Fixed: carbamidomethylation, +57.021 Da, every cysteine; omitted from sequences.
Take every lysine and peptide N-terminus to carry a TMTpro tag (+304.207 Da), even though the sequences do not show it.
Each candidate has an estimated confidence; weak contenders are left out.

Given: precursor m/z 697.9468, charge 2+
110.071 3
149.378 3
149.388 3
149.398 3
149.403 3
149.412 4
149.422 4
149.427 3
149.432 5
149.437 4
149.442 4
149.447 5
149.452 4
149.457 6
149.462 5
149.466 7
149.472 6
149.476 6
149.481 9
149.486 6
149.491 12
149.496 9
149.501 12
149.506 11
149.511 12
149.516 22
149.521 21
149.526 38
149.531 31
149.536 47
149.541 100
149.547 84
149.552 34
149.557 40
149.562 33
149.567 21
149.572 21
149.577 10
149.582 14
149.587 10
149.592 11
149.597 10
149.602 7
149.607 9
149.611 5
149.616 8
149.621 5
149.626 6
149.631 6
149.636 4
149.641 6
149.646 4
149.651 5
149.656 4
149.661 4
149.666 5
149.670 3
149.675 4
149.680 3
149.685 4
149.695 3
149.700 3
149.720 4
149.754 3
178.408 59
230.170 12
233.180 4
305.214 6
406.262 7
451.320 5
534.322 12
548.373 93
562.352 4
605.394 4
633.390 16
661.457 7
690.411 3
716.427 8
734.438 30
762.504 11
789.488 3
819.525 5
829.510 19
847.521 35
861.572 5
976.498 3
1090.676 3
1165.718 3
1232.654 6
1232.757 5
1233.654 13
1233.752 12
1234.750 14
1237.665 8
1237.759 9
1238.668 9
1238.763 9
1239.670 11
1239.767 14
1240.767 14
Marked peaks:
451.32	y1+
548.37	y2+
661.46	y3+
406.26	b1+
734.44	b4+
847.52	b5+
716.43	b4-H2O+
829.51	b5-H2O+
819.53	a5+
305.21	cleaved tag
Interpretation: TIQSLPK, probability 0.50; else TQISLPK, probability 0.35; else something else, probability 0.15
These differ by one swap of neighbours.

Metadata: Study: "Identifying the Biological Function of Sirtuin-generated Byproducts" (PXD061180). Source species: Homo sapiens. Conditions of this sample: strain: HCT116; material: cell lysate; extract: soluble fraction after 48-58 °C heat gradient; multiplexed treatments: water control, O-acetyl-ADP-ribose, ADP-ribose, nicotinamide, NAD, AMP (1 mM each). The peptides result from digestion with trypsin. Precursors were fragmented using HCD; instrument: Orbitrap Fusion Lumos.